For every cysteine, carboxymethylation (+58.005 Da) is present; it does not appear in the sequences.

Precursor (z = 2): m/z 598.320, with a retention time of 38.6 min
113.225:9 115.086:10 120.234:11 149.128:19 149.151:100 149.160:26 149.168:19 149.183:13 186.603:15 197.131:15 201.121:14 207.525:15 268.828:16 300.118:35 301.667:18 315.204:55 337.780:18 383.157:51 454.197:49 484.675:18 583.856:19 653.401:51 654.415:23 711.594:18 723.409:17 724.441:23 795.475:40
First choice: (ac)-ADATAAPAVAPAK [90%]
PTMs: acetylation on the N-terminus
Calculated monoisotopic mass: 1194.6245 Da
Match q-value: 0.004
Precursor neutral mass: 1194.625 Da
Order not shown by the fragments: A1-A3, P7-A10, P11-K13
Peak assignments: 315.20 -> y(3); 653.40 -> y(7); 383.16 -> b(4)-H2O; 454.20 -> b(5)-H2O; 795.48 -> y(9); 300.12 -> b(3); 724.44 -> y(8); 201.12 -> y(2)-NH3

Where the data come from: Material from Mytilus edulis was analysed. The study examines a histidine-rich mussel foot protein (mefp-12) and its role in zinc-dependent assembly and curing of mussel adhesive plaques. Gel bands of mussel glue proteins were analysed by proteomics to identify proteins. enzyme=trypsin. Note that the instrument was Orbitrap Fusion.